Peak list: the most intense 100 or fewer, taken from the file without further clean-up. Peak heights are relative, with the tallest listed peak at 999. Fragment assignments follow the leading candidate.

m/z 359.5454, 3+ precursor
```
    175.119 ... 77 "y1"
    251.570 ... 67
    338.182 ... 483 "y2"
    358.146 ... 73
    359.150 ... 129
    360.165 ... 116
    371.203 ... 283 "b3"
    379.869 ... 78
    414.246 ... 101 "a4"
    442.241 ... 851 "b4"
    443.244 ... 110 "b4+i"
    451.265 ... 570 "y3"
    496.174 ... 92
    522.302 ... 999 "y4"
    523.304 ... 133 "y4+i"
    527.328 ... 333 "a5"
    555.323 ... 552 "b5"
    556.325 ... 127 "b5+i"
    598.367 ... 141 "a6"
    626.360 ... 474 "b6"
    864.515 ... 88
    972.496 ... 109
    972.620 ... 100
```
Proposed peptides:
* VRDALALYR - secure, 99%
Molecular formula: C48H81N15O13
Monoisotopic mass: 1075.6138 Da
Error: +0.5 ppm
Matched intensity: 86%
Bonds covered: 6 of 8
Protein match: Coatomer beta subunit (SS50377_15416, V6LV94)
Species: Spironucleus salmonicida
Measured neutral mass: 1075.614 Da

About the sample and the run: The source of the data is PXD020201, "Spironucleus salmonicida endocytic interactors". The sample was prepared from Spironucleus salmonicida. Native anti-HA co-immunoprecipitation from wild-type and HA-CHC transgenic S. salmonicida trophozoites without cross-linking; SDS-PAGE, Instant blue staining, in-gel trypsin digestion; label-free LC-MS/MS on Orbitrap Fusion Lumos; Scaffold spectral-count filtering. Recorded for this sample: extract: native anti-HA co-immunoprecipitation eluate. Proteins were cut into peptides with trypsin. The instrument in this experiment was Orbitrap Fusion Lumos.